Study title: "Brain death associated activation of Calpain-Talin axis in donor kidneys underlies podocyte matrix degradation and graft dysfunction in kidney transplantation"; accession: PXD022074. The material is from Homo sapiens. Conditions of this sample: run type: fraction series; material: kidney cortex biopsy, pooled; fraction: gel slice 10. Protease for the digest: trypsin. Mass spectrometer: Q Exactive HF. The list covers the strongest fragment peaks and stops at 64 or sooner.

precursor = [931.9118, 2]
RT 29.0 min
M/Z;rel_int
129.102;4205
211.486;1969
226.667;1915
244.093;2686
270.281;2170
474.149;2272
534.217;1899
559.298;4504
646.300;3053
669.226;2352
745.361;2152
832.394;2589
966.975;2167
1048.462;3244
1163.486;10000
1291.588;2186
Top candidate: SSSYFKDSESADAGGAQR
Assignment confidence: 0.90
Other possibilities: none
Mass error: +0.6 ppm; Bond coverage: 6 of 17
Annotated peaks: y6 559.298, y8 +AD 745.361, y9 +S 832.394, y11 +SE 1048.462, y12 +D 1163.486, y13 +K 1291.588, y13++ 646.300, b3-H2O 244.093